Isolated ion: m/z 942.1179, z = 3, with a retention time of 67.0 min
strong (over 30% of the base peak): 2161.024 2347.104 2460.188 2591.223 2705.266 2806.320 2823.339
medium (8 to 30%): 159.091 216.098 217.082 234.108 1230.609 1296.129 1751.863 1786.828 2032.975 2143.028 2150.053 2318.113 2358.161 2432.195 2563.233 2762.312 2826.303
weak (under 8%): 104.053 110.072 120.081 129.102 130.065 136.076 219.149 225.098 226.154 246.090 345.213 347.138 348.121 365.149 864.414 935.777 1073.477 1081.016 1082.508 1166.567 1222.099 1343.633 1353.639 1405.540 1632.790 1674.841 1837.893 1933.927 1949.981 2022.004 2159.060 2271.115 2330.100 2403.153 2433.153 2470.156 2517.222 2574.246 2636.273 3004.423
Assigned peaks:
| m/z | ion |
|---|---|
| 234.108 | y2 |
| 365.149 | y3 |
| 1751.863 | y14 |
| 2143.028 | y17 |
| 2271.115 | y18 |
| 2358.161 | y19 |
| 2636.273 | y21 |
| 1073.477 | b9 |
| 1786.828 | b15 |
| 2032.975 | b17 |
| 2161.024 | b18 |
| 1081.016 | b18(2+) |
| 2347.104 | b19 |
| 2460.188 | b20 |
| 1230.609 | b20(2+) |
| 2591.223 | b21 |
| 1296.129 | b21(2+) |
| 2705.266 | b22 |
| 216.098 | y2-H2O |
| 217.082 | y2-NH3 |
| 347.138 | y3-H2O |
| 348.121 | y3-NH3 |
| 1353.639 | y22-NH3(2+) |
| 2330.100 | b19-NH3 |
| 1222.099 | b20-NH3(2+) |
| 2432.195 | a20 |
| 2563.233 | a21 |
| 246.090 | int. MN |
| 104.053 | immonium M |
| 120.081 | immonium F |
| 136.076 | immonium Y |
| 159.091 | immonium W |
Peptide: TSDYSKYLDSRRAQDFVQWLMNT
Chance of being right: 99%
Modifications: none
Theoretical neutral mass: 2823.3286 Da
Mass error: +1.1 ppm
Share of listed intensity explained: 64%
Order taken from the database: T1-S2, D3-Y4, Y7-D9, S10-D15, F16-V17

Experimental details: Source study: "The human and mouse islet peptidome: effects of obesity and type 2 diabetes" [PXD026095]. Species listed for the study: Homo sapiens and Mus musculus. The peptides went into the measurement without being digested by a protease. Spectrometer: Q Exactive.